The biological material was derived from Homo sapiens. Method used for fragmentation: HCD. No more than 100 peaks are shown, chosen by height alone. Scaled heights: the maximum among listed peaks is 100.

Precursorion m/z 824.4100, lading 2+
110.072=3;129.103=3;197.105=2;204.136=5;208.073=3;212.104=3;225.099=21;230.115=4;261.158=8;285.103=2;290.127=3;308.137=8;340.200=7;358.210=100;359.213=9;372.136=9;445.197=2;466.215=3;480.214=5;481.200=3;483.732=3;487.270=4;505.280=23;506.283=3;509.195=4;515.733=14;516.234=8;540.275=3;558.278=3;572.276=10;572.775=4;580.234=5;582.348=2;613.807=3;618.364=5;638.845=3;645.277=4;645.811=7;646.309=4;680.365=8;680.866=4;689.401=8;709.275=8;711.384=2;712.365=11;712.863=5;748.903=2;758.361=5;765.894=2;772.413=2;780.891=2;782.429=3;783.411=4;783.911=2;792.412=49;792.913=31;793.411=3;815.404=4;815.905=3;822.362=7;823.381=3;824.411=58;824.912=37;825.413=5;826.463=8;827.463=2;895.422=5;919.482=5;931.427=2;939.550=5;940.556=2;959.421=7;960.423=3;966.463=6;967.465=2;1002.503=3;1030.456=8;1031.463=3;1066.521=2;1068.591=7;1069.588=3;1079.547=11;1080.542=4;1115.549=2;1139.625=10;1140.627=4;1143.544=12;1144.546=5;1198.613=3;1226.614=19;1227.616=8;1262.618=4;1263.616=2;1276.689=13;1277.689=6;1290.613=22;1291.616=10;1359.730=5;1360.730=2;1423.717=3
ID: SHM[+15.9949]HAELHALFPGGK
Probability correct: 99%
Competing matches: none found
Modified residues: oxidation on M3
Formula: C73H110N22O20S
Share of listed intensity explained: 92%
Source protein: E3 ubiquitin-protein ligase CBL-C (CBLC, Q9ULV8)
Species: Homo sapiens
Labelled peaks: 110.072 is imm H, 129.103 is y1-H2O, 197.105 is a2, 204.136 is y2, 212.104 is int. PGG, 225.099 is b2, 261.158 is y3, 285.103 is int. HM[+15.9949], 308.137 is b3-CH4SO, 340.200 is y4-H2O, 358.210 is y4, 359.213 is y4 M+1, 372.136 is b3, 445.197 is b4-CH4SO, 480.214 is b8++, 481.200 is a4, 505.280 is y5, 506.283 is y5 M+1, 509.195 is b4, 515.733 is b9++, 516.234 is b5-CH4SO, 572.276 is b10++, 572.775 is b10++ M+1, 580.234 is b5, 618.364 is y6, 638.845 is y12++, 645.277 is b6-CH4SO, 645.811 is b11++, 646.309 is b11++ M+1, 680.365 is y13-CH4SO++, 680.866 is y13-CH4SO++ M+1, 689.401 is y7, 709.275 is b6, 712.365 is y13++, 712.863 is y13++ M+1, 758.361 is b7-CH4SO, 780.891 is y14++, 792.412 is precursor-CH4SO++, 792.913 is precursor-CH4SO++ M+1, 793.411 is precursor-CH4SO++ M+2, 815.404 is precursor-H2O++, 815.905 is precursor-H2O++ M+1, 822.362 is b7, 824.411 is precursor++, 824.912 is precursor++ M+1, 825.413 is precursor++ M+2, 826.463 is y8, 827.463 is y8 M+1, 895.422 is b8-CH4SO, 931.427 is a8, 939.550 is y9, 940.556 is y9 M+1, 959.421 is b8, 960.423 is b8 M+1, 966.463 is b9-CH4SO, 967.465 is b9-CH4SO M+1, 1030.456 is b9, 1031.463 is b9 M+1, 1068.591 is y10, 1069.588 is y10 M+1, 1079.547 is b10-CH4SO, 1080.542 is b10-CH4SO M+1, 1115.549 is a10, 1139.625 is y11, 1140.627 is y11 M+1, 1143.544 is b10, 1144.546 is b10 M+1, 1226.614 is b11-CH4SO, 1227.616 is b11-CH4SO M+1, 1262.618 is a11, 1263.616 is a11 M+1, 1276.689 is y12, 1277.689 is y12 M+1, 1290.613 is b11, 1291.616 is b11 M+1, 1359.730 is y13-CH4SO, 1360.730 is y13-CH4SO M+1, 1423.717 is y13